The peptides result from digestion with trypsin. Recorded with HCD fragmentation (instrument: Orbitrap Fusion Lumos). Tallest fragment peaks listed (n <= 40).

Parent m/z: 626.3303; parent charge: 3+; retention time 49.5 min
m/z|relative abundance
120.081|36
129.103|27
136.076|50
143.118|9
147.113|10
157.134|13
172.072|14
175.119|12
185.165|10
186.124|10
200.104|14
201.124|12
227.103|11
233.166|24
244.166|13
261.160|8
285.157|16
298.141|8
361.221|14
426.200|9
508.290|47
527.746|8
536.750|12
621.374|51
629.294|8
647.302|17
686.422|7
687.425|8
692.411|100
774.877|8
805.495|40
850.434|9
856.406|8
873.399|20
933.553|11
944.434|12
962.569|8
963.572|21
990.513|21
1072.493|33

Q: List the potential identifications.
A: GKTDTGSPEAQIALFSVR (99%)

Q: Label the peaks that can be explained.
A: y_6 (692.411), y_5 (621.374), y_4 (508.290), y_7 (805.495), imm F (120.081), b_11 (1072.493), internal LF-CO (233.166), b_9 (873.399), b_7 (647.302), y_3 (361.221), internal AQ (200.104), b_11++ (536.750), b_10 (944.434), y_1 (175.119), y_8 (933.553), internal PE (227.103), b_2 (186.124), internal PEAQ (426.200), b_7-H2O (629.294), b_11-H2O++ (527.746), internal LF (261.160), internal PEA (298.141)

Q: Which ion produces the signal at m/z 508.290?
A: m/z 508.290 represents y_4, namely the last 4 residues (FSVR), charge 1+.

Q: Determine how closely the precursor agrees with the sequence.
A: Error 0.0 ppm vs. calculated m/z 626.3303.

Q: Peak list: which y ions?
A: y1, y3, y4, y5, y6, y7 and y8.